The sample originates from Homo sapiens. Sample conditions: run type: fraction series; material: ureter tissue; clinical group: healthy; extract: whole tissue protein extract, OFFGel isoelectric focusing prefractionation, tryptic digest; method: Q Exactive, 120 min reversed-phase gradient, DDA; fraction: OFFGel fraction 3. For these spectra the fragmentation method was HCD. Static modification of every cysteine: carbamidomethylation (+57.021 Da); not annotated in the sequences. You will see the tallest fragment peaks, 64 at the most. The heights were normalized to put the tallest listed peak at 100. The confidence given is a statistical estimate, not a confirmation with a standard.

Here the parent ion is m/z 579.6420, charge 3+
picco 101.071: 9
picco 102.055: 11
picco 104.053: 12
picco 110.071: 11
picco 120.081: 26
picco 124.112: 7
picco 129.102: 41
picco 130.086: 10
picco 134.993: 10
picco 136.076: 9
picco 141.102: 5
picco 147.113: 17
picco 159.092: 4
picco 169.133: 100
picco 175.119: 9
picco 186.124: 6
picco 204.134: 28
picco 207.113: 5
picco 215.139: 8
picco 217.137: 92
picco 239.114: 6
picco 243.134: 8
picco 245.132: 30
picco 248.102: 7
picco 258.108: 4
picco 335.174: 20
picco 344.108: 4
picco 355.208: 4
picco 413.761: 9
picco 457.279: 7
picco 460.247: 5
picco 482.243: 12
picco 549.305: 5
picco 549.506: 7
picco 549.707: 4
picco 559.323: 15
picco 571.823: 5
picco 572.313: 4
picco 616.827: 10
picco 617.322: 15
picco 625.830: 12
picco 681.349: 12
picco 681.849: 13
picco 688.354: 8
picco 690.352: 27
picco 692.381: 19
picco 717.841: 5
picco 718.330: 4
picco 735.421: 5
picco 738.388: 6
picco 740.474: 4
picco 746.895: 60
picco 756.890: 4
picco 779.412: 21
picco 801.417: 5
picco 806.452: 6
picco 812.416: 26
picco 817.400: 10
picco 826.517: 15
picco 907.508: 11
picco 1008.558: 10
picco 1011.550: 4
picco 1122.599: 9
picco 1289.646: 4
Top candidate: LMIEQNTKSPLFMGK
Probability correct: 99%
Elemental formula: C77H129N19O22S2
Theoretical neutral mass: 1735.9001 Da
Explained intensity: 65%
Source protein: Alpha-1-antitrypsin (SERPINA1, P01009)
Residues whose order the peaks leave open: P10-L11
Peaks accounted for: 217.137 [a2] | 746.895 [y13(2+)] | 129.102 [y1-H2O] | 245.132 [b2] | 204.134 [y2] | 690.352 [y12(2+)] | 120.081 [immonium F] | 812.416 [y14(2+)] | 779.412 [y7] | 335.174 [y3] | 692.381 [y6] | 147.113 [y1] | 617.322 [y11-NH3(2+)] | 681.849 [y12-H2O(2+) 13C] | 482.243 [y4] | 104.053 [immonium M] | 625.830 [y11(2+)] | 681.349 [y12-H2O(2+)] | 102.055 [immonium E] | 907.508 [y8] | 130.086 [y1-NH3] | 616.827 [y11-H2O(2+)] | 1008.558 [y9] | 1122.599 [y10] | 101.071 [immonium Q] | 243.134 [IE internal] | 215.139 [IE-CO internal] | 738.388 [y13-NH3(2+)] | 186.124 [y2-H2O] | 258.108 [EQ internal]